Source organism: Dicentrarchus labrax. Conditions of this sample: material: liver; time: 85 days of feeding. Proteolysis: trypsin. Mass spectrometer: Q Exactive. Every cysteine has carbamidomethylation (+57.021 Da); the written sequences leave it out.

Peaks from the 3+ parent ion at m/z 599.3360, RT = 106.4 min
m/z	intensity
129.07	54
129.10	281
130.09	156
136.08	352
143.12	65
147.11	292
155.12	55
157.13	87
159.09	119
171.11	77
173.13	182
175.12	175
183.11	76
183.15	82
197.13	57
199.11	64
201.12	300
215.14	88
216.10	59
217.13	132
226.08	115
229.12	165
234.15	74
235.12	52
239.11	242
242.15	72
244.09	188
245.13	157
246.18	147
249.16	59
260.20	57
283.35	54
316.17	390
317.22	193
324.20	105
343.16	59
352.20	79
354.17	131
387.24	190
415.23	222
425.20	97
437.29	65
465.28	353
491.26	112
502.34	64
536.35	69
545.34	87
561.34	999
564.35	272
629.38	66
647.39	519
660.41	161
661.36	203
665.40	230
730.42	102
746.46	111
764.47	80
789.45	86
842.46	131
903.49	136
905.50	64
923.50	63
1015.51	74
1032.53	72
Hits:
#1 HTLLVTVENEVPFAVK (99%)
PTMs: none | Molecular formula: C83H134N20O24 | Theoretical neutral mass: 1794.9880 Da | Backbone bonds with an ion: 13 of 15 | Source protein: Cadherin-1 (LOC127376287, A0A8P4KM51) | Position in protein: 496-511 | Precursor neutral mass: 1794.986 Da
Matched peaks:
147.11,y1
246.18,y2
317.22,y3
561.34,y5
660.41,y6
789.45,y7
903.49,y8
1032.53,y9
239.11,b2
352.20,b3
465.28,b4
564.35,b5
665.40,b6
764.47,b7
129.10,y1-H2O
130.09,y1-NH3
1015.51,y9-NH3
647.39,b6-H2O
746.46,b7-H2O
437.29,a4
536.35,a5
143.12,int. AV-CO
171.11,int. AV
173.13,int. VT-CO
183.11,int. VT-H2O
197.13,int. VP
201.12,int. VT
215.14,int. TL
216.10,int. EN-CO
217.13,int. PF-CO
226.08,int. EN-H2O
229.12,int. VE
244.09,int. EN
245.13,int. PF
316.17,int. PFA
343.16,int. VEN
415.23,int. VPFA